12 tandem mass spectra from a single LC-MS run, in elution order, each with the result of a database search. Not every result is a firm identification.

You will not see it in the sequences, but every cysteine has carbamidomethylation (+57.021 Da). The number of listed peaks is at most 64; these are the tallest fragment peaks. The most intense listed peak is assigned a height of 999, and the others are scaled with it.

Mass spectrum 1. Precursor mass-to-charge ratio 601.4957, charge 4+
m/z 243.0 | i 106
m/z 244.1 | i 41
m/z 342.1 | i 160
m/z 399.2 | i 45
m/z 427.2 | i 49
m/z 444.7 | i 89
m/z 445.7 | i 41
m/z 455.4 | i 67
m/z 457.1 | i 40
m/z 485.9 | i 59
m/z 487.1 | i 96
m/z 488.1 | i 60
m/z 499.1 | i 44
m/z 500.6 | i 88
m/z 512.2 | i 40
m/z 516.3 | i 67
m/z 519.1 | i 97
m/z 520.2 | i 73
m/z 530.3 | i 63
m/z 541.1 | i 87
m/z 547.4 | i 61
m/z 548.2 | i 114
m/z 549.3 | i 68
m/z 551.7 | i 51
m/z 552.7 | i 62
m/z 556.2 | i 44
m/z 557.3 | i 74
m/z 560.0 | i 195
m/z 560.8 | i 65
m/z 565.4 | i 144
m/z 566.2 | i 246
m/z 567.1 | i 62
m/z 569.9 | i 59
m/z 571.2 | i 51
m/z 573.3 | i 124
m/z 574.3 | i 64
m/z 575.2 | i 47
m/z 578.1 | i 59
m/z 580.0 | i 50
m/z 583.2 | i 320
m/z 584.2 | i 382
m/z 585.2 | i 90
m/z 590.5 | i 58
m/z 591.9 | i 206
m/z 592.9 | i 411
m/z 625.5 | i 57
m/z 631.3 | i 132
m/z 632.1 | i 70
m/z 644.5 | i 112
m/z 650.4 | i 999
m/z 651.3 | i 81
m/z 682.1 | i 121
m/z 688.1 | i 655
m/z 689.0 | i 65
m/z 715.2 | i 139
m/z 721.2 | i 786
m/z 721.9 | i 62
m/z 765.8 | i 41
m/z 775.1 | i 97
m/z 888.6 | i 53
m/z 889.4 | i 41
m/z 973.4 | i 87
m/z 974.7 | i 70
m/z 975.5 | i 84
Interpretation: LEVIGN[Deamidated]GGNPDGHDDDDDHHHH (55%) / LEVIGNGGN[Deamidated]PDGHDDDDDHHHH (20%)
Localization is not certain.
Labelled peaks, taking the likeliest candidate: b2 (243.0) | b3 (342.1) | b4 (455.4) | b5 (512.2) | y16+++ (592.9) | b13++ or y17+++ (631.3) | y18+++ (650.4) | y5 (682.1) | y19+++ (688.1) | y20+++ (721.2) | y13++ (775.1)

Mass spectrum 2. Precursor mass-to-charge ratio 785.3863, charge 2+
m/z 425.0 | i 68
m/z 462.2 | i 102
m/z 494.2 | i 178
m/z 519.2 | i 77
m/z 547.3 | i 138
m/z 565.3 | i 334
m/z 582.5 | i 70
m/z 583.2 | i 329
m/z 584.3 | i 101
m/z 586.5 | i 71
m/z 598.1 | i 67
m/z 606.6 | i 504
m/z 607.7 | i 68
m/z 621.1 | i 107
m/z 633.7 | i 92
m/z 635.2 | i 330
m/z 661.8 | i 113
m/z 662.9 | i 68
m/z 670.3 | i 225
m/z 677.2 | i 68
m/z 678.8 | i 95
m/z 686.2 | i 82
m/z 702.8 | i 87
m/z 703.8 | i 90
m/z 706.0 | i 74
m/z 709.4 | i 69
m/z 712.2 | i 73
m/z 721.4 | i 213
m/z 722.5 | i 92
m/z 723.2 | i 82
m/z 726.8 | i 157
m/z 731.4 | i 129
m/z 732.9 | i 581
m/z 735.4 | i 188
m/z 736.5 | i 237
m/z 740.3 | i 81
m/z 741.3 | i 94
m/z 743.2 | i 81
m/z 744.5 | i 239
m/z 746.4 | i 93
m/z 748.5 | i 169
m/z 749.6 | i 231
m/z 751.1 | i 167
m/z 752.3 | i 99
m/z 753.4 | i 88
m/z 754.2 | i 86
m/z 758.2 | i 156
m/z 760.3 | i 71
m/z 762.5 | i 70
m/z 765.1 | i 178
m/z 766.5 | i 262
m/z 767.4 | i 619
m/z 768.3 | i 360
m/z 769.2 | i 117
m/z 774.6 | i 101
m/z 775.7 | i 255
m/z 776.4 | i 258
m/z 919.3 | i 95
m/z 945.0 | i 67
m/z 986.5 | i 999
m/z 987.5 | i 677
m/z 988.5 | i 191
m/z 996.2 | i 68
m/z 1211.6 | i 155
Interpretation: ASAAGPGAPEGAAVDATR with an M+1 precursor (99%)
Calculated monoisotopic mass: 1567.7590 Da
Share of listed intensity explained: 38%
Bonds covered: 8 of 17
Labelled peaks: y4 (462.2) | b7-H2O (494.2) | b8-H2O (565.3) | b8 (583.2) | b8 M+1 (584.3) | y13++ (606.6) | y14++ (635.2) | y15++ (670.3) | y16++ (706.0) | y17++ (749.6) | y8 (760.3) | y10 (986.5) | y10 M+1 (987.5) | y13 (1211.6)

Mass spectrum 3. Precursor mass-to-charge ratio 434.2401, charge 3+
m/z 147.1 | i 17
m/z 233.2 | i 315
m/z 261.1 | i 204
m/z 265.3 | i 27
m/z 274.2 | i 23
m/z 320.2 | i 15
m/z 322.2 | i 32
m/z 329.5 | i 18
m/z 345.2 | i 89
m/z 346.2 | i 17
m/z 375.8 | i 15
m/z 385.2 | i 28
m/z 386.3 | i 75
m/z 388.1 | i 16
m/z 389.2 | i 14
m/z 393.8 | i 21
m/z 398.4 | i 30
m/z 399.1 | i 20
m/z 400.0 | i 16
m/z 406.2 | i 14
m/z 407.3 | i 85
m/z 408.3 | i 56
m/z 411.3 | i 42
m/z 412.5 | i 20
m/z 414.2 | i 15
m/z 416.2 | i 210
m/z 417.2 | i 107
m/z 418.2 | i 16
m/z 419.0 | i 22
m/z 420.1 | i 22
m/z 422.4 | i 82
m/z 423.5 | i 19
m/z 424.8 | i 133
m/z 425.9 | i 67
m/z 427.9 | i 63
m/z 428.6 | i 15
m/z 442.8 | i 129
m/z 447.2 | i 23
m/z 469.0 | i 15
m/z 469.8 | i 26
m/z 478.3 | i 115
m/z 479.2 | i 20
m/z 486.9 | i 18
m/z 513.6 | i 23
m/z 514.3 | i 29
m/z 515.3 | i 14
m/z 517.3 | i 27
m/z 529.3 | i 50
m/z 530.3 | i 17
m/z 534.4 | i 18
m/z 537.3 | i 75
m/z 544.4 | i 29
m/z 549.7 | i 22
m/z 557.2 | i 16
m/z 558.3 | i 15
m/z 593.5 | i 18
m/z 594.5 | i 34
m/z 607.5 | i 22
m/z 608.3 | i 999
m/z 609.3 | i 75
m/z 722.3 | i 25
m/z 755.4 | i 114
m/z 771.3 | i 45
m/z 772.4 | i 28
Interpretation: RDLEEQLAAVR with an M+1 precursor (99%)
Calculated monoisotopic mass: 1298.6943 Da
Share of listed intensity explained: 22%
Bonds covered: 7 of 10
Labelled peaks: y5++ (265.3) | y2 (274.2) | b5++ (322.2) | y3 (345.2) | b3 (385.2) | b6++ (386.3) | y7++ (393.8) | y4 (416.2) | b7++ (442.8) | b8++ (478.3) | y5 (529.3) | y5 M+1 (530.3) | b6 (771.3) | b6 M+1 (772.4)

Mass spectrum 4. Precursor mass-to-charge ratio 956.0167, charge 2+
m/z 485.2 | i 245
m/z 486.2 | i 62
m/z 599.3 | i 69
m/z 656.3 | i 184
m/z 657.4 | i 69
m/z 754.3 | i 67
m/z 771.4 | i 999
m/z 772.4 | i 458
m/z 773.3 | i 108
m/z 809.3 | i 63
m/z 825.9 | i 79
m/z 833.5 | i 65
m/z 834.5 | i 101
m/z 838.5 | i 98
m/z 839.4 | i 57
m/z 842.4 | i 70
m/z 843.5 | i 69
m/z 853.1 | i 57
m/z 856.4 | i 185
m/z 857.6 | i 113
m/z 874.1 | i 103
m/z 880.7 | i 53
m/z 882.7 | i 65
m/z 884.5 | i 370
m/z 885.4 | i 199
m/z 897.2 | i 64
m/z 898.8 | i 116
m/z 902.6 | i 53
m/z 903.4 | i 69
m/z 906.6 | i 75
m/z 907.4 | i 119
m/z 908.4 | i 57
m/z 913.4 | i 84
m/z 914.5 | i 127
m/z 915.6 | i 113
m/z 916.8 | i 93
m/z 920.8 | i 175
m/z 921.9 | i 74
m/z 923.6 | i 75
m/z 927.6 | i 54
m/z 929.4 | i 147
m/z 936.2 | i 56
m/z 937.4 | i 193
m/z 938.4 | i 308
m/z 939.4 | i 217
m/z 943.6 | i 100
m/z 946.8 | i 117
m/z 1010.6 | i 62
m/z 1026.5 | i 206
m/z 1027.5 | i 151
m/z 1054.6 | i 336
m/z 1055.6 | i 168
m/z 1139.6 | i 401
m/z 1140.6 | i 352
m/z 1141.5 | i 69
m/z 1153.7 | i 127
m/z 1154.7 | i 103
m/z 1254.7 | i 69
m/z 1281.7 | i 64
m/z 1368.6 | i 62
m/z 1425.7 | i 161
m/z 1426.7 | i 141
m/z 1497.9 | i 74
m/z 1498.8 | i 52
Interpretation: LEGIESEVVALN[Deamidated]GNPQLK (40%) / LEGIESEVVALNGNPQLK with an M+1 precursor (30%) / LEGIESEVVALNGN[Deamidated]PQLK (15%)
The extra dalton could be deamidation or an isotope peak.
Labelled peaks, taking the likeliest candidate: y4 (485.2) | y4 M+1 (486.2) | y5 (599.3) | y6 (656.3) | y6 M+1 (657.4) | y7-NH3 (754.3) | y7 (771.4) | y7 M+1 (772.4) | y16-H2O++ (825.9) | y8 (884.5) | y8 M+1 (885.4) | b9-H2O (938.4) | b9-H2O M+1 (939.4) | y10 (1054.6) | y10 M+1 (1055.6) | y11 (1153.7) | y11 M+1 (1154.7) | b14 (1426.7)

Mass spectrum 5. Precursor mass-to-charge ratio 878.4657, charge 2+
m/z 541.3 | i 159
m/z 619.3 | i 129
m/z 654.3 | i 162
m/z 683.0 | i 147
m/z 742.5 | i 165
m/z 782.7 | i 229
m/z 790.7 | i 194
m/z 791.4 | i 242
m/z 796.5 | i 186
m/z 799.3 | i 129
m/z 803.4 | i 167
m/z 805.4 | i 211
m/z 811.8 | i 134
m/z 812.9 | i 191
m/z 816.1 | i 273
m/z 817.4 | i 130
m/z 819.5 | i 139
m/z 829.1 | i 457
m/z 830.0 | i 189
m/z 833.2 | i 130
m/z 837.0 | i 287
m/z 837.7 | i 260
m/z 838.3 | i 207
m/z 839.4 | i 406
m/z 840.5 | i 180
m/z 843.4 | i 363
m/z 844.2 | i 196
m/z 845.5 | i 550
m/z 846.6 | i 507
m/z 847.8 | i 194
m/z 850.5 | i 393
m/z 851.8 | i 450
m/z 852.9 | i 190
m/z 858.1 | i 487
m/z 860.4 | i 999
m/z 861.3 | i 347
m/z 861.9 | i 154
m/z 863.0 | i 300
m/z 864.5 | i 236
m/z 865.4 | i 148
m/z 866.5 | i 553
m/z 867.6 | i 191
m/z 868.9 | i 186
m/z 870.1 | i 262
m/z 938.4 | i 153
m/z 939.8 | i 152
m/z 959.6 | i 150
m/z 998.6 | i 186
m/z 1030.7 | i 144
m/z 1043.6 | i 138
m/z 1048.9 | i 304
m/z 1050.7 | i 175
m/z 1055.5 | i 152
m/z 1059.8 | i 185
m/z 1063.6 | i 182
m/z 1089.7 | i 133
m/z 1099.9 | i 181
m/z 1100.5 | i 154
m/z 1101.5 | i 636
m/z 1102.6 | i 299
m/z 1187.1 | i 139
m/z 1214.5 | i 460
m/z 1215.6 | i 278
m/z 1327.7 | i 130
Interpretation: SSGPVILYVEDLFTSK with an M+1 precursor (75%)
Labelled peaks: b6 (541.3) | b7 (654.3) | y7 (839.4) | y7 M+1 (840.5) | parent-H2O++ (868.9) | y8 (938.4) | y9 (1101.5) | y9 M+1 (1102.6) | y10 (1214.5) | y10 M+1 (1215.6) | y11 (1327.7)

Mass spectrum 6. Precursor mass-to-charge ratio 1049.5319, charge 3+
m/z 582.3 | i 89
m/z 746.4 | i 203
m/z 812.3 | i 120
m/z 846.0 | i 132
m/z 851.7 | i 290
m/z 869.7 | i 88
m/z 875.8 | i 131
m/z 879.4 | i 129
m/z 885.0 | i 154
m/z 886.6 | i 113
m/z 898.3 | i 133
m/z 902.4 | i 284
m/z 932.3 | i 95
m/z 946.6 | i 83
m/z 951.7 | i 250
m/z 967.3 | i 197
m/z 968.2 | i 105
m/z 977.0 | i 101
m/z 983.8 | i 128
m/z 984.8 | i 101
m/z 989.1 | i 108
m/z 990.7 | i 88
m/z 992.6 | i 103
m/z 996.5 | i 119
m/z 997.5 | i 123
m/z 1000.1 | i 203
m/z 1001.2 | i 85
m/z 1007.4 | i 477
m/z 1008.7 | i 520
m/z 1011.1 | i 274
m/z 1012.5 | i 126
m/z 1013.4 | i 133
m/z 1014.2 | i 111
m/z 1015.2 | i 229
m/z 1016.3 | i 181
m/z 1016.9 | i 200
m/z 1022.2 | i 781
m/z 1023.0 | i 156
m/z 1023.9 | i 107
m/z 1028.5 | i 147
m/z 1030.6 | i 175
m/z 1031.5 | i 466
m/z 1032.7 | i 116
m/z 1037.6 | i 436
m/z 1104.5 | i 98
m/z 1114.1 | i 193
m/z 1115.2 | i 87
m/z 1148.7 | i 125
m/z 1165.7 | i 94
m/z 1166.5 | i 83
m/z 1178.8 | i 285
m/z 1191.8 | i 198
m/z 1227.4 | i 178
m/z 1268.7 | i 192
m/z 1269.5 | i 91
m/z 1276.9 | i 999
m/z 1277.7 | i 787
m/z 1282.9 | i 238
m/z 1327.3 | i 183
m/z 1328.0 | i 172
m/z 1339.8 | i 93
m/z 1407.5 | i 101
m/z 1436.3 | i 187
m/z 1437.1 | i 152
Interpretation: QFGCTPVEM[Oxidation]ESAAVALVAHTQGVPFLTIR with an M+1 precursor (90%)
Calculated monoisotopic mass: 3144.5736 Da
Share of listed intensity explained: 21%
Bonds covered: 8 of 28
Labelled peaks: y6 (746.4) | y15++ (812.3) | y8 or b8-NH3 (902.4) | y9 (1030.6) | y22++ (1178.8) | y11 (1268.7) | y11 M+1 (1269.5) | y24++ (1276.9) | y25++ (1327.3) | y12 (1339.8) | y26++ or b13-NH3 (1407.5)

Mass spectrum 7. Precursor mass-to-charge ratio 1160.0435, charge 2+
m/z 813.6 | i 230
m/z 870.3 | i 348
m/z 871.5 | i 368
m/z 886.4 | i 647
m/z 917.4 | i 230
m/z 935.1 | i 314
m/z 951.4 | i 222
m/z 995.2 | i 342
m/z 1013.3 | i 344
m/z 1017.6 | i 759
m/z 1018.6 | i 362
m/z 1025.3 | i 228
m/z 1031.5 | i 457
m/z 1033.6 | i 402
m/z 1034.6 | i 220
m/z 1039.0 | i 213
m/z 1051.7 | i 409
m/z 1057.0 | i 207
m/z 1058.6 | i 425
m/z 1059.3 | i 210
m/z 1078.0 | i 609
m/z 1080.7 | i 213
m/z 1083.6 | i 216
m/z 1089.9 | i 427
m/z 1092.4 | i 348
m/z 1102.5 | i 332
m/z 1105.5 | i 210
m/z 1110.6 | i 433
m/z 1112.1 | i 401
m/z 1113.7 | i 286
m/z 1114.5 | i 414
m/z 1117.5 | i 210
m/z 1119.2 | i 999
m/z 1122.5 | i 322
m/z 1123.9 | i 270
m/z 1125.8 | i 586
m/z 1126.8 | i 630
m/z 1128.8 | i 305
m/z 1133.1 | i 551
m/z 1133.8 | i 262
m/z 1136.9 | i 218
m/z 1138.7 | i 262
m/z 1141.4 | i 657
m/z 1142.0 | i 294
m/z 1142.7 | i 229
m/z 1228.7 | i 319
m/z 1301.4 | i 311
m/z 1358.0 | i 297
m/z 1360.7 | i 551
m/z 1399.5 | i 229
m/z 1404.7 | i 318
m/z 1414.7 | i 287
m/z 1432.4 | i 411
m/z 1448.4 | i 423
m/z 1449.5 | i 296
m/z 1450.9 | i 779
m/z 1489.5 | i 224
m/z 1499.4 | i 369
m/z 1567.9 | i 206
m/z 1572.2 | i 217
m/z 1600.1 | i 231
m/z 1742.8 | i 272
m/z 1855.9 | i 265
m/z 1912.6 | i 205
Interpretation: SDMECYQEEIFGPVLLLM[Oxidation]K with an M+1 precursor (30%)
Labelled peaks: y8 (886.4) | b8-H2O (1025.3) | y9 (1033.6) | y9 M+1 (1034.6) | y17++ (1058.6) | y12 (1404.7) | b11 (1432.4) | b12 (1489.5) | y15 (1855.9)

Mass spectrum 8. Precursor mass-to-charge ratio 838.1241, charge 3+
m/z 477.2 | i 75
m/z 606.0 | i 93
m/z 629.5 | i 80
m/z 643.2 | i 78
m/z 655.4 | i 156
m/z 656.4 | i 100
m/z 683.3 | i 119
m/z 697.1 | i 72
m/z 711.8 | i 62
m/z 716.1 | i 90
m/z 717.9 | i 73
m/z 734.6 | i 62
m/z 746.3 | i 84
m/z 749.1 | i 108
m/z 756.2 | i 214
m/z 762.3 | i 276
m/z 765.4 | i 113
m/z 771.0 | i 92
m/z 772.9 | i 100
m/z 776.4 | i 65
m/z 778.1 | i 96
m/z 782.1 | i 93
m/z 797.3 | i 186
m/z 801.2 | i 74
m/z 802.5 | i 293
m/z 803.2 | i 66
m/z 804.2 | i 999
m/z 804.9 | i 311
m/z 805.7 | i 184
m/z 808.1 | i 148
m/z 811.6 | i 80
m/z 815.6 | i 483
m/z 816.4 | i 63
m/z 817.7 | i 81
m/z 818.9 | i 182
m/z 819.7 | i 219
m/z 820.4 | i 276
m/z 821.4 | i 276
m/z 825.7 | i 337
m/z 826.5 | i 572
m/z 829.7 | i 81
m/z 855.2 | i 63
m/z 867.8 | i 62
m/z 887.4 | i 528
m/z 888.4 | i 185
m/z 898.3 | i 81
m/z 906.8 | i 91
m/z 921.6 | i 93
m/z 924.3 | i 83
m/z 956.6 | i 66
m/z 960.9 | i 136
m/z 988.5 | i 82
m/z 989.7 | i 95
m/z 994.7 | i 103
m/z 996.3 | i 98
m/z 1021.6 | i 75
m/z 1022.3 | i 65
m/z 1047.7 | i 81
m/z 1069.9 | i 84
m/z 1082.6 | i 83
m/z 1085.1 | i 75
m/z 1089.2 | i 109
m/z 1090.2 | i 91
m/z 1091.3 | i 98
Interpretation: ILLEDVTPVVMVLTTPLAEAACR with an M+1 precursor (35%) / LLLEDVTPVVMVLTTPLAEAACR with an M+1 precursor (35%)
The sequence fits with Ile and with Leu.
Labelled peaks, taking the likeliest candidate: y4 (477.2) | b11++ or y5 (606.0) | b12++ or a6 (655.4) | b6 (683.3) | b13++ (711.8) | b15-H2O++ (804.2) | y15++ (815.6) | y8 (887.4) | y8 M+1 (888.4) | y9 (988.5) | b21++ or y10 (1089.2)

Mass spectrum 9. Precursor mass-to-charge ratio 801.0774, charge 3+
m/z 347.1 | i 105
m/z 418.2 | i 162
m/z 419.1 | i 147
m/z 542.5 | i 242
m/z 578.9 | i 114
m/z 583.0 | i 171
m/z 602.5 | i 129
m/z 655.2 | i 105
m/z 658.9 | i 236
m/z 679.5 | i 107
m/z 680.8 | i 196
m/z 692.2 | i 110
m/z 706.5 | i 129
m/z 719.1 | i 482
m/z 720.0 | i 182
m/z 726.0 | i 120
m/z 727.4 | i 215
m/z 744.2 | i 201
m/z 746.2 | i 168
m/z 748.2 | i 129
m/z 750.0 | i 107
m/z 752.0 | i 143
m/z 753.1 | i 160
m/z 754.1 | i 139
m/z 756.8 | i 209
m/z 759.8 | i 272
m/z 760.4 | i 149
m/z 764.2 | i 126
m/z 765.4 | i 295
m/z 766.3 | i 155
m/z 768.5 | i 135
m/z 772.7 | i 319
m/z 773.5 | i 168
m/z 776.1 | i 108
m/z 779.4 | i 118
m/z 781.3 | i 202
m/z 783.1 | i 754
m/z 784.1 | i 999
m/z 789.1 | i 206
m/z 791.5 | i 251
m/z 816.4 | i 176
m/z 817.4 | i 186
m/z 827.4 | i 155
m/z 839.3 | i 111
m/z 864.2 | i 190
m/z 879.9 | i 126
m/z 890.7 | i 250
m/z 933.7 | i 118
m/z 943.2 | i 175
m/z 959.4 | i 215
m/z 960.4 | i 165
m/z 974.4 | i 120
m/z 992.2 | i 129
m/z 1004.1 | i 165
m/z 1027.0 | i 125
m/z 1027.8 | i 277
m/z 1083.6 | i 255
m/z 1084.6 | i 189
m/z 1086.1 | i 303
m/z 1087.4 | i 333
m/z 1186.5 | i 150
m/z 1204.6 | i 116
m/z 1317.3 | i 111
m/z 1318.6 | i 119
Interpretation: DIYDIYSFSVIPAVGELVAGDR with an M+2 precursor (99%)
Calculated monoisotopic mass: 2398.2056 Da
Share of listed intensity explained: 19%
Bonds covered: 7 of 21
Labelled peaks: y3 (347.1) | y4 (418.2) | y11++ (542.5) | b11++ (658.9) | y14++ (692.2) | y15++ or b6-H2O (765.4) | y8 (816.4) | y17++ (890.7) | b19++ (1027.0) | y11 (1083.6) | y11 M+1 (1084.6) | y20++ (1086.1)

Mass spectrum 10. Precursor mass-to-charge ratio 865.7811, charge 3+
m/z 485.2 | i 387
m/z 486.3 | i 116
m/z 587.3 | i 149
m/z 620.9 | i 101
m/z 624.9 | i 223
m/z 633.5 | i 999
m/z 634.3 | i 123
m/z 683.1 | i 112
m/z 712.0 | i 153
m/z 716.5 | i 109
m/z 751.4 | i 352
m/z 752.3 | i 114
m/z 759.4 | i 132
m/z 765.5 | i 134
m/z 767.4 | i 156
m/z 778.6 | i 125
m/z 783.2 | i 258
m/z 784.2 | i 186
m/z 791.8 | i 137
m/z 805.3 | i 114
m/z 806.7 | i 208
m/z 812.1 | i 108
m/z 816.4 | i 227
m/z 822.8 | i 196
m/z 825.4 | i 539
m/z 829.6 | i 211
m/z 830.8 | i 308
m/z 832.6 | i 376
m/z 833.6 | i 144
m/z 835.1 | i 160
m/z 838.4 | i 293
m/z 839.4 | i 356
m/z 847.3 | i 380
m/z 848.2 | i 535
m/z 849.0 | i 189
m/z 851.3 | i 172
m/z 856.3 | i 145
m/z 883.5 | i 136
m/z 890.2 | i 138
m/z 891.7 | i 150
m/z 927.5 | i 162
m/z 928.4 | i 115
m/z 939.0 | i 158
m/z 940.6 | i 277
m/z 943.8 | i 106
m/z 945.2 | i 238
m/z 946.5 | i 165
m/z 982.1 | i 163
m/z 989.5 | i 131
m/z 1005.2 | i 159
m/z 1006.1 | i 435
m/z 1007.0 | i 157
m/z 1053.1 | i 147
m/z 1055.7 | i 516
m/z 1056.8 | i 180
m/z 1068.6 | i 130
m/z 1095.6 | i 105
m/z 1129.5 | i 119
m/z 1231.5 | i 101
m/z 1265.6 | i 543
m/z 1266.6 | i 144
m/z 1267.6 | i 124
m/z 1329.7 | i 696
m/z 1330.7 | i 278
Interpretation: SFGIDALLGADLGVPELEN[Deamidated]VVFYR (65%)
Labelled peaks: y3 (485.2) | y3 M+1 (486.3) | b12++ (587.3) | y12++ (712.0) | b16++ (778.6) | b17++ (835.1) | b9-H2O (856.3) | y7 (927.5) | y7 M+1 (928.4) | b10 (945.2) | b22++ (1129.5) | b14 (1329.7) | b14 M+1 (1330.7)

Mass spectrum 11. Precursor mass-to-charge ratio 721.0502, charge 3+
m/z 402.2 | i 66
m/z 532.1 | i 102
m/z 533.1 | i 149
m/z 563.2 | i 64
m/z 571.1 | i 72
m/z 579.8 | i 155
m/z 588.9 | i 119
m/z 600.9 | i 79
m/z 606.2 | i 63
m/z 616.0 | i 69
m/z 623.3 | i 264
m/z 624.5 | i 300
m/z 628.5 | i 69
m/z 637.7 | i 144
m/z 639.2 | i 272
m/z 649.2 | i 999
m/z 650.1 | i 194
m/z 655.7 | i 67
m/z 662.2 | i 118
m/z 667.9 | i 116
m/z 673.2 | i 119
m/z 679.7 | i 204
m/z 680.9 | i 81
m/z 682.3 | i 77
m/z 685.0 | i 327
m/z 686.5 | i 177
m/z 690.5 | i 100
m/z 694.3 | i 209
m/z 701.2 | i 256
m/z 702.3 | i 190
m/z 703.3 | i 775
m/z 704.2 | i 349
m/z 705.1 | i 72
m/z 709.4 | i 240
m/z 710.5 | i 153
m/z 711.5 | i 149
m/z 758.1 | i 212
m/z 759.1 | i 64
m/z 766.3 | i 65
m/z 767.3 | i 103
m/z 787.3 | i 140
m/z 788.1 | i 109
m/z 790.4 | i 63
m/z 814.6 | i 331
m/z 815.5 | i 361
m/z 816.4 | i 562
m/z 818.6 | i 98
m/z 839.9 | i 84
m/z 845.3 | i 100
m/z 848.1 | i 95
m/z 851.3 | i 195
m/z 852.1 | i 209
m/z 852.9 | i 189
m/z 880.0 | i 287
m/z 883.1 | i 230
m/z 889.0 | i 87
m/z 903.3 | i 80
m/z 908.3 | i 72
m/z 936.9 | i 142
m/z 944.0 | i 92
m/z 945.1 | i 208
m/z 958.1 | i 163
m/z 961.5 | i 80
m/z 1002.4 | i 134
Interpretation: SALMGGCLLALIEGAGLMLNR with an M+1 precursor (75%)
Labelled peaks: y3 (402.2) | y4 (533.1) | b12++ (600.9) | b14-H2O++ (685.0) | y6 (703.3) | y6 M+1 (704.2) | b16++ (758.1) | b8 (790.4) | b17++ (814.6) | y16++ (851.3) | b9 (903.3) | y18++ (945.1)

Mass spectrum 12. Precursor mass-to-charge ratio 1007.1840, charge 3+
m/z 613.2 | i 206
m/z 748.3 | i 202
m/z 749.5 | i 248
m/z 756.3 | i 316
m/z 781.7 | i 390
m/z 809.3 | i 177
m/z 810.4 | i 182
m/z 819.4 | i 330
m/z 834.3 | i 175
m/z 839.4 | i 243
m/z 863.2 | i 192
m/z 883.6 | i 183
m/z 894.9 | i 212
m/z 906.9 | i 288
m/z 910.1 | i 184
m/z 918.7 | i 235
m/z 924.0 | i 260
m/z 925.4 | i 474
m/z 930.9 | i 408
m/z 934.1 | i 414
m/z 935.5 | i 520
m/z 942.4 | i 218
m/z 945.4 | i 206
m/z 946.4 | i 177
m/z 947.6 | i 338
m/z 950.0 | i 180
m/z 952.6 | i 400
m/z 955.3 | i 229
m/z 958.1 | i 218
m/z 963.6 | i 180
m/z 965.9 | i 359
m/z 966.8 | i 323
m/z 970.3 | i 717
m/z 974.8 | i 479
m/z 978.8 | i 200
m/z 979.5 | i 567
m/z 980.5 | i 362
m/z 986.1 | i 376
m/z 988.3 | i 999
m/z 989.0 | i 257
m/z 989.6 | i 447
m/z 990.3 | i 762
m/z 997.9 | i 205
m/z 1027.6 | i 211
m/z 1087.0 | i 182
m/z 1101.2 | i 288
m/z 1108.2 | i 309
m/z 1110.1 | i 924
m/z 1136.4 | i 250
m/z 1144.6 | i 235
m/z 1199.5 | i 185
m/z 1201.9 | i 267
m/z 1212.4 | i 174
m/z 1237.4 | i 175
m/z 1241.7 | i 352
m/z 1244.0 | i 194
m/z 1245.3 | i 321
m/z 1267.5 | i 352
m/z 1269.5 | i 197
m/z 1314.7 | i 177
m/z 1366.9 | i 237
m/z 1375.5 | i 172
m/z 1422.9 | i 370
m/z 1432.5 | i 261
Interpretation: EYTQEINTENPLGLQGELAVAFAELLR with an M+1 precursor (50%) / EYTQEINTEN[Deamidated]PLGLQGELAVAFAELLR (10%) / TTSAPIPLFLCLSHRRPHTTPPGFCR (5%) / EYTQEIN[Deamidated]TENPLGLQGELAVAFAELLR (5%)
Labelled peaks, taking the likeliest candidate: y6 (748.3) | y7 (819.4) | b16++ (894.9) | y8 (918.7) | b17-H2O++ (950.0) | b8 (979.5) | b8 M+1 (980.5) | y9 (989.6) | b21++ (1136.4) | b23++ (1245.3) | b26++ (1422.9) | b12 (1432.5)

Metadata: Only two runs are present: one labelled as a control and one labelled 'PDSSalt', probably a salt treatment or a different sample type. Enzyme used for proteolysis: trypsin. Fragmentation: CID. Fragment tolerance: 0.5 m/z.